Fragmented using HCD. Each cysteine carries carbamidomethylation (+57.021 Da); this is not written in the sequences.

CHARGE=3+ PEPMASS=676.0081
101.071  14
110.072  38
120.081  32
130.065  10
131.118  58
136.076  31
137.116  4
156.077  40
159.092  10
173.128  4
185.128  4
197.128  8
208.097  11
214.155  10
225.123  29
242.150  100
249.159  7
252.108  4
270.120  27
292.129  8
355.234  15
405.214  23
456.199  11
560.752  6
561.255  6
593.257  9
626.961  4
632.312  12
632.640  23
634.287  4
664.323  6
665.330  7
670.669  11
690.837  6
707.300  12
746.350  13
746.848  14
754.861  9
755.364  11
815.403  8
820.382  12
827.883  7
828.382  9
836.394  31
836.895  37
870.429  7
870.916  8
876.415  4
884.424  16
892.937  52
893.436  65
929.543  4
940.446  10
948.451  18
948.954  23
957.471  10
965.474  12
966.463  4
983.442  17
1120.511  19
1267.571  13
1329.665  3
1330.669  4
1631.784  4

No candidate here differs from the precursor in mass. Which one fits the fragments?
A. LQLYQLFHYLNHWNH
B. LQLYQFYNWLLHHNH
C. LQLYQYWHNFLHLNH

Option A. b and y ion matches: 17 for A, 8 for B and 8 for C.

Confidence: 99%
Peak annotations: {"156.077": "y1", "270.120": "y2", "456.199": "y3", "593.257": "y4", "707.300": "y5", "820.382": "y6", "983.442": "y7", "1120.511": "y8", "560.752": "y8++", "1267.571": "y9", "634.287": "y9++", "690.837": "y10++", "754.861": "y11++", "836.394": "y12++", "892.937": "y13++", "242.150": "b2", "355.234": "b3", "252.108": "y2-H2O", "746.350": "y11-NH3++", "827.883": "y12-NH3++", "884.424": "y13-NH3++", "948.451": "y14-NH3++", "225.123": "b2-NH3", "870.429": "b13-NH3++", "214.155": "a2", "292.129": "int. YQ", "405.214": "int. QLY", "101.071": "Imm-Q", "110.072": "Imm-H", "120.081": "Imm-F", "136.076": "Imm-Y", "159.092": "Imm-W", "561.255": "y8++ M+1", "746.848": "y11-NH3++ M+1", "755.364": "y11++ M+1", "828.382": "y12-NH3++ M+1", "836.895": "y12++ M+1", "893.436": "y13++ M+1", "948.954": "y14-NH3++ M+1"}